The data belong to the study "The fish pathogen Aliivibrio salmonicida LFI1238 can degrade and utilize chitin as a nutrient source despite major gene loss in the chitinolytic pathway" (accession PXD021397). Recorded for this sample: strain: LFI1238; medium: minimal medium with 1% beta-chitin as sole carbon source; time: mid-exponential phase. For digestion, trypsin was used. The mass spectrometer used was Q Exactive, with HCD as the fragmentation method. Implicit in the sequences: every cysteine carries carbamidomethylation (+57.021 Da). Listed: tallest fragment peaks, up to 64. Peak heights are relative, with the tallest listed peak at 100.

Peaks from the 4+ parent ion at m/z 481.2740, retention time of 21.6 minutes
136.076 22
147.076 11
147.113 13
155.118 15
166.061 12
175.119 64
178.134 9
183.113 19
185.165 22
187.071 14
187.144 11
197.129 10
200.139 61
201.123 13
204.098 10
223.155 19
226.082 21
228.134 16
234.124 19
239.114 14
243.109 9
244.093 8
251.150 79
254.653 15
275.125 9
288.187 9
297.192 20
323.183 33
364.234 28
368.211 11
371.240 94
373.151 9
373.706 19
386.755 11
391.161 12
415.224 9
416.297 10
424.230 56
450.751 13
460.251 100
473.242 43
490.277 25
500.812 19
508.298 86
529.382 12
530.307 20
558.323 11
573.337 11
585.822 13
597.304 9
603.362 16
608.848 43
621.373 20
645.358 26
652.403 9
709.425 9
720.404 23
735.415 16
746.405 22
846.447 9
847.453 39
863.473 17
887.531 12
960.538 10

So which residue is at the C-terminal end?
Arginine (R)

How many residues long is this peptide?
17 residues.

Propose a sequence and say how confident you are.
{"LHIGSLNQVITTHHPVR": "99%"}

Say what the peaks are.
y1+: 175.12
internal SL-H2O: 183.11
internal PV: 197.13
internal LN-CO: 200.14
internal SL: 201.12
a2+: 223.16
internal LN: 228.13
internal TH: 239.11
internal NQ: 243.11
b2+: 251.15
y4++: 254.65
internal HH: 275.13
y5++: 323.18
b3+: 364.23
b7++: 368.21
y3+: 371.24
y6++: 373.71
y7-H2O++: 415.22
y7++: 424.23
b5-H2O+: 490.28
y9++: 530.31
y10-NH3++: 585.82
b6-H2O+: 603.36
b6+: 621.37
y5+: 645.36
b7+: 735.42
y6+: 746.41
b8-NH3+: 846.45
y7+: 847.45
b8+: 863.47
y8+: 960.54

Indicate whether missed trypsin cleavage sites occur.
The peptide contains none.

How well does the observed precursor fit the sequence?
With a calculated m/z of 481.2734, the error comes to +1.2 ppm.

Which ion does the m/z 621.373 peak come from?
m/z 621.373 is b6+: the first 6 residues (LHIGSL), charge 1+.